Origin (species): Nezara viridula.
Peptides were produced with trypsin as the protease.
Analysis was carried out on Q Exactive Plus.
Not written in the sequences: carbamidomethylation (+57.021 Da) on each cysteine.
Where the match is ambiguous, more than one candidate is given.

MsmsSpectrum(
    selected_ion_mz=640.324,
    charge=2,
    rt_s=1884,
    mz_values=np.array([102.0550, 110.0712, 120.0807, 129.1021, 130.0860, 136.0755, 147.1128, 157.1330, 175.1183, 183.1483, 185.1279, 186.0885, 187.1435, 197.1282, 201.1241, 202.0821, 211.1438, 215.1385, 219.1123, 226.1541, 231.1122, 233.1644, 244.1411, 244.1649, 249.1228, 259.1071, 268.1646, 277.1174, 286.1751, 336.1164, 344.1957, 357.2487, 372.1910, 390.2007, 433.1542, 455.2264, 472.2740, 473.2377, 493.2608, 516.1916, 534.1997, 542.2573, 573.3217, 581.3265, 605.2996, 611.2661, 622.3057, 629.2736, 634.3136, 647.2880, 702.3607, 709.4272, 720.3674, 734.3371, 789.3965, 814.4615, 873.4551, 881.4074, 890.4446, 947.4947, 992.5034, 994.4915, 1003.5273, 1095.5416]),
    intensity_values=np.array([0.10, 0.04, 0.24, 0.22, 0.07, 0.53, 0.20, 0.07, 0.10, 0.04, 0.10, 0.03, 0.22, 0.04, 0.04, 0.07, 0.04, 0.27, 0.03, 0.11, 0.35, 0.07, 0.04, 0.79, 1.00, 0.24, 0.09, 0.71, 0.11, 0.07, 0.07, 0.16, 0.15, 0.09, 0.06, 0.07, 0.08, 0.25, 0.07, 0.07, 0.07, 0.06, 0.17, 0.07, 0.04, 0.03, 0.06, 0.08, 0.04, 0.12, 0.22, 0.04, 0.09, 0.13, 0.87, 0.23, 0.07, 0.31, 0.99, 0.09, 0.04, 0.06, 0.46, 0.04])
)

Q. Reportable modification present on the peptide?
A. The answer is no.

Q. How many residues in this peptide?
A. Residue count: 11.

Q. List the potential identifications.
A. EFLTSETDLPK, 0.99

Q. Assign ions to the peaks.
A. 102.06 = a1, 120.08 = immonium F, 129.10 = y1-H2O, 130.09 = y1-NH3, 147.11 = y1, 183.15 = int(LP-CO), 187.14 = int(LT-CO), 197.13 = int(LT-H2O), 211.14 = int(LP), 215.14 = int(LT), 226.15 = y2-H2O, 244.16 = y2, 249.12 = a2, 259.11 = b2-H2O, 277.12 = b2, 357.25 = y3, 372.19 = b3-H2O, 390.20 = b3, 433.15 = int(SETD), 472.27 = y4, 473.24 = b4-H2O, 493.26 = y9-H2O^2, 573.32 = y5, 702.36 = y6, 789.40 = y7, 890.44 = y8, 1003.53 = y9

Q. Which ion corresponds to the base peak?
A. m/z 249.1228 represents a2, namely the first 2 residues (EF), charge 1+, minus CO.

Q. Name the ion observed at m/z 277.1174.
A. That's b2 at m/z 277.1174, in other words the first 2 residues (EF), charge 1+.

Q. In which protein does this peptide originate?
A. PX domain-containing protein (NEZAVI_LOCUS3861, A0A9P0H3R9), residues 220 to 230.

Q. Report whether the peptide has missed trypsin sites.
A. The peptide contains none.